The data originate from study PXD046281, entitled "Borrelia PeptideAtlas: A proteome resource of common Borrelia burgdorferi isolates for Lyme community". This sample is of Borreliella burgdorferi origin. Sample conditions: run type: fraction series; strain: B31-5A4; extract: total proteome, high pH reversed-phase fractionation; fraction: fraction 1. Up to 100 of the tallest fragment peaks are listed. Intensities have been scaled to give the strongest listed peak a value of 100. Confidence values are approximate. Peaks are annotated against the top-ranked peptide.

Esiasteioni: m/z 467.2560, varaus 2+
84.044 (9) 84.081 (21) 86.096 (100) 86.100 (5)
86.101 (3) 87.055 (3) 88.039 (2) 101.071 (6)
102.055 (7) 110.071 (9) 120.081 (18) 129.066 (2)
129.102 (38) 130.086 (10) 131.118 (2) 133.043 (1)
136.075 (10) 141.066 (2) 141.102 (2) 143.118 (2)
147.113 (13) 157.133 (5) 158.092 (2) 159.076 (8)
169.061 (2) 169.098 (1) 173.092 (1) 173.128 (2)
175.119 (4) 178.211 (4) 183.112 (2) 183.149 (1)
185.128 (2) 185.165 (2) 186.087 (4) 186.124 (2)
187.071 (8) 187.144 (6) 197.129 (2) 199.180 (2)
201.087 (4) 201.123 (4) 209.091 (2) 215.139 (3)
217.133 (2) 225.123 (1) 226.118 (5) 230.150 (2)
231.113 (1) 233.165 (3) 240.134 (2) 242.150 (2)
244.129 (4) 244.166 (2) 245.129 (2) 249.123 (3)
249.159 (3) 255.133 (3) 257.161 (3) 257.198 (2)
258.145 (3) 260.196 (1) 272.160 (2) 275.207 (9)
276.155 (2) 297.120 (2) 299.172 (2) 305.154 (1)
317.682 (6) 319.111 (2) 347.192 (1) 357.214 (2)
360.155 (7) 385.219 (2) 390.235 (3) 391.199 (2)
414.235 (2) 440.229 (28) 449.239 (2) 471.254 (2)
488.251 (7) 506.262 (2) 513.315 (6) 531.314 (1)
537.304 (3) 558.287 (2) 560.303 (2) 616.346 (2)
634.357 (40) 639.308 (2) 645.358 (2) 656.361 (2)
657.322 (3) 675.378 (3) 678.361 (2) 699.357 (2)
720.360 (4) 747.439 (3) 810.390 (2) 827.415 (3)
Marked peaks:
* 147.113 = y1
* 275.207 = y2
* 390.235 = y3
* 537.304 = y4
* 634.357 = y5
* 317.682 = y5^2
* 747.439 = y6
* 187.071 = b2
* 129.102 = y1-18
* 130.086 = y1-17
* 257.198 = y2-18
* 616.346 = y5-18
* 169.061 = b2-18
* 88.039 = a1
* 159.076 = a2
* 272.160 = a3
* 157.133 = internal AI-28
* 185.128 = internal AI
* 217.133 = internal PF-28
* 244.129 = internal DK
* 245.129 = internal PF
* 360.155 = internal PFD
* 391.199 = internal FDK
* 488.251 = internal PFDK
* 84.081 = Imm-K-17
* 86.096 = Imm-L/I
* 120.081 = Imm-F
Possible identities:
  N[Deamidated]AIPFDKK: secure
Modified residues: deamidation on N1
Formula: C43H68N10O13
Monoisotopic mass: 932.4967 Da
Explained intensity: 58%
Neutral mass: 932.497 Da
Order taken from the database: N1-A2